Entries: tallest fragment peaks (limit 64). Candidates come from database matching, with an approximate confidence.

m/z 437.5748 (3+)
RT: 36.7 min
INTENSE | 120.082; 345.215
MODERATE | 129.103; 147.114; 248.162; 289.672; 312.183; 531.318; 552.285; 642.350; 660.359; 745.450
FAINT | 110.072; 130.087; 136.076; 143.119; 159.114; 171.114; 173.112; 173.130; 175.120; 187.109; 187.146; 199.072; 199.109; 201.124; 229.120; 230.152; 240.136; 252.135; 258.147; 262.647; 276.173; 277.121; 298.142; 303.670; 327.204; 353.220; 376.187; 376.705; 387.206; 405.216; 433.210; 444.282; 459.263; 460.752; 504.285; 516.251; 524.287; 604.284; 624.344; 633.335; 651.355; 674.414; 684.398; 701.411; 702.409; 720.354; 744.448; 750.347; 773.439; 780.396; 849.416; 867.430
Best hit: FKEFVQ[Deamidated]SVPTK
Match probability: 99%
Competing matches: none
Formula: C62H95N13O18 | Precursor error: +8.2 ppm | From protein: ADP-ribosylation factor-like protein 4D (ARL4D, P49703) | Species: Homo sapiens | Measured neutral mass: 1309.703 Da | Order not fixed by the main ion series: F1-K2
Fragment annotation: y3 = 345.215; immonium F = 120.082; y5 = 531.318; y6 = 660.359; y1-H2O = 129.103; y6-H2O = 642.350; b4 = 552.285; y1 = 147.114; y2 = 248.162; y3-H2O = 327.204; int(PT) = 199.109; int(PT-CO) = 171.114; b5 = 651.355; y4 = 444.282; b2 = 276.173; b3 = 405.216; y1-NH3 = 130.087; b7 = 867.430; y3++ = 173.112; int(KEFV) = 504.285; y2-H2O = 230.152; int(KE) = 258.147; b3-H2O = 387.206; b7-H2O = 849.416; int(VQ[Deamidated]-CO) = 201.124; int(SV-CO) = 159.114; a4 = 524.287; int(SV) = 187.109; int(VQ[Deamidated]) = 229.120; int(EF) = 277.121; int(EFV) = 376.187; b6 = 780.396; int(KE-H2O) = 240.136

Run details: This sample is of Homo sapiens origin. Proteolysis was carried out with trypsin. Fragmentation | HCD.